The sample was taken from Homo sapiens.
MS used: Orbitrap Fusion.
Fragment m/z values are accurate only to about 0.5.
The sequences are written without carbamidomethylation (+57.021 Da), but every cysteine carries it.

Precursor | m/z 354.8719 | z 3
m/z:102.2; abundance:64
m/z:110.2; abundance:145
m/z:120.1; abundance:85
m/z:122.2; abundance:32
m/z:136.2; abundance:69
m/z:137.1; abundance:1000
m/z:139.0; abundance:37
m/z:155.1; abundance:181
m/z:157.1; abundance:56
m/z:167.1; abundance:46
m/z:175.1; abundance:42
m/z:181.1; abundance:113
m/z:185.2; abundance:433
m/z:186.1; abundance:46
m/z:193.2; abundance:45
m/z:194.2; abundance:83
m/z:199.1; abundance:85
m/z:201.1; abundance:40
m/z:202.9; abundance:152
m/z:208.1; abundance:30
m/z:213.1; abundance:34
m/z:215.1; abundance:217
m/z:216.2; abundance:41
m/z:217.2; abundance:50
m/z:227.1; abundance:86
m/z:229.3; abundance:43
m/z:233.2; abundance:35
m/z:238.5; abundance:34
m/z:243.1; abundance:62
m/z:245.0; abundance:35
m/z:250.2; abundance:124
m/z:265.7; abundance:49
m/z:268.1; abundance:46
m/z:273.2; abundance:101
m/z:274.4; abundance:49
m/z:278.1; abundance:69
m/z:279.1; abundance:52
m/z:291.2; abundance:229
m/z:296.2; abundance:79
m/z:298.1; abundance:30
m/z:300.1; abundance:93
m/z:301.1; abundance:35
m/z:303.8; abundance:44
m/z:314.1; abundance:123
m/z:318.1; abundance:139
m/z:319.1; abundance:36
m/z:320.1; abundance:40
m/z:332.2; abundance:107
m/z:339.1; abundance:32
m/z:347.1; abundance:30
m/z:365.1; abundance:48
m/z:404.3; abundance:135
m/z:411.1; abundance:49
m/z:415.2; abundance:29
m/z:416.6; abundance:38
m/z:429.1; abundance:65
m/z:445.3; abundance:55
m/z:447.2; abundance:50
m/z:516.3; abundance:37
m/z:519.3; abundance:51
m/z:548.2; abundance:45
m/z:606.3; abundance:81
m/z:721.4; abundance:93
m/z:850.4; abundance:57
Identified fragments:
137.1  y1-18
155.1  y1
185.2  a2
202.9  y5(3+) or y3(2+)
213.1  b2
291.2  y2
303.8  y5(2+)
314.1  a3
404.3  y3
519.3  y4
606.3  y5
721.4  y6
850.4  y7
Match: VLEDSDLK[Label:13C(6)15N(2)]K[Label:13C(6)15N(2)]
Estimated confidence: very strong, 99%
Close rivals: none found
Modifications: a heavy SILAC label on K8 and a heavy SILAC label on K9 | Calculated monoisotopic mass: 1061.5939 Da | Precursor mass error: -0.1 ppm | Observed mass: 1061.594 Da | Order not fixed by the main ion series: V1-L2